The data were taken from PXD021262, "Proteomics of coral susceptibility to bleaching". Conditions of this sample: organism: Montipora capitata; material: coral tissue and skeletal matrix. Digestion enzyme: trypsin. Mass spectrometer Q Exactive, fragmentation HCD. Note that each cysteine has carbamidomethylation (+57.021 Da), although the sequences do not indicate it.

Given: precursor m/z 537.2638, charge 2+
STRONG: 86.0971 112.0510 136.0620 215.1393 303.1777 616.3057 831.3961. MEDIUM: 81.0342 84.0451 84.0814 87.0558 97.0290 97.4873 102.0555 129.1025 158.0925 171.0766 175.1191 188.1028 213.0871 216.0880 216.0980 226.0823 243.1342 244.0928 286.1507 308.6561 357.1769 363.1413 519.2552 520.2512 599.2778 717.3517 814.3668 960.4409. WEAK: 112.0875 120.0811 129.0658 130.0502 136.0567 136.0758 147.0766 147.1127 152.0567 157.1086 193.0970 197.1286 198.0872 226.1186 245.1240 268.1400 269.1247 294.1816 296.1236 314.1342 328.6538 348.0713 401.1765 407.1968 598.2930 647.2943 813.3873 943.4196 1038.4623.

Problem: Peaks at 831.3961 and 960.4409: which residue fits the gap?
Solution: That is a gap of 129.0448, so it matches glutamate (E) (residue mass 129.0426).

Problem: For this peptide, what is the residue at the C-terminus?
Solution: Arginine (R).

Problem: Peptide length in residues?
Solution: The peptide is 9 residues long.

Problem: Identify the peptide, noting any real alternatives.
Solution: IENTPTDQR [99%]

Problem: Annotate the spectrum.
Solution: 84.05 Imm-E-H2O | 86.10 Imm-L/I | 87.06 Imm-N | 102.06 Imm-E | 112.09 Imm-R-NH3 | 157.11 y1-H2O | 158.09 y1-NH3 | 175.12 y1 | 188.10 NT-CO internal | 198.09 NT-H2O internal | 215.14 a2 | 216.10 NT internal | 226.08 EN-H2O internal | 243.13 b2 | 244.09 EN internal | 286.15 y2-NH3 | 296.12 PTD-H2O internal | 303.18 y2 | 308.66 y5++ | 314.13 PTD internal | 357.18 b3 | 401.18 y3-NH3 | 407.20 y7-H2O++ | 519.26 y4 | 598.29 y5-H2O | 599.28 y5-NH3 | 616.31 y5 | 717.35 y6 | 813.39 y7-H2O | 814.37 y7-NH3 | 831.40 y7 | 943.42 y8-NH3 | 960.44 y8

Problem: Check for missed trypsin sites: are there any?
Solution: No missed sites.

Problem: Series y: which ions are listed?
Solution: y1, y2, y4, y5, y6, y7 and y8.

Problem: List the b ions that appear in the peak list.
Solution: b2 and b3.

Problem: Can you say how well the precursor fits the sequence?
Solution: Against the calculated m/z of 537.2647, the error is -1.7 ppm.